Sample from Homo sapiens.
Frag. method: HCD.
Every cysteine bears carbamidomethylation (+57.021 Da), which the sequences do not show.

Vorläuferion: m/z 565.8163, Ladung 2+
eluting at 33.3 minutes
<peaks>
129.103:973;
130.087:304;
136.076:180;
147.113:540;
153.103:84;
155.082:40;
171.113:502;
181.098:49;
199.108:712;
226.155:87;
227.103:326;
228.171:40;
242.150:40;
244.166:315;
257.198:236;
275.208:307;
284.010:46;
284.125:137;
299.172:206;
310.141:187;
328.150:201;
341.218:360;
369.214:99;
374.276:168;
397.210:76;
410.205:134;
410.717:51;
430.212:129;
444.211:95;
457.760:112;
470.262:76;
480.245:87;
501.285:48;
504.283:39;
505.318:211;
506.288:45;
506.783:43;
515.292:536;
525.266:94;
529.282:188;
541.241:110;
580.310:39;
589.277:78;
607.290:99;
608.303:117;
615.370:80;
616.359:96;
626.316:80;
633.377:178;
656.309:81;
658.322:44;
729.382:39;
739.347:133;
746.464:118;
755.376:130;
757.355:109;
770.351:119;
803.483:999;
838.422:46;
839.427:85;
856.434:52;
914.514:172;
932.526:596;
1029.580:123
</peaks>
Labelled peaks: 147.113 (y1 +K), 275.208 (y2 +K), 374.276 (y3 +V), 505.318 (y4 +M), 633.377 (y5 +Q), 746.464 (y6 +L), 803.483 (y7 +G), 932.526 (y8 +E), 1029.580 (y9 +P), 515.292 (y9++), 199.108 (b2 +TP), 328.150 (b3 +E), 626.316 (b6 +GLQ), 757.355 (b7 +M), 856.434 (b8 +V), 129.103 (y1-H2O), 130.087 (y1-NH3), 257.198 (y2-H2O), 914.514 (y8-H2O), 457.760 (y8-H2O++), 506.288 (y9-H2O++), 506.783 (y9-NH3++), 181.098 (b2-H2O), 310.141 (b3-H2O), 480.245 (b5-H2O), 608.303 (b6-H2O), 739.347 (b7-H2O), 838.422 (b8-H2O), 171.113 (a2), 227.103 (internal-PE), 228.171 (internal-VK), 242.150 (internal-LQ), 284.125 (internal-PEG), 299.172 (internal-GLQ), 397.210 (internal-PEGL), 430.212 (internal-GLQM), 525.266 (internal-PEGLQ), 656.309 (internal-PEGLQM)
Call: TPEGLQMVKK
Est. probability: 99%
Modifications: none
Calculated mass: 1129.6165 Da
Explained intensity: 77%
Bonds covered: 9 of 9
From protein: Bifunctional phosphoribosylaminoimidazole carboxylase/phosphoribosylaminoimidazole succinocarboxamide synthetase (PAICS, P22234)
Residues: 238-247
Protein's organism: Homo sapiens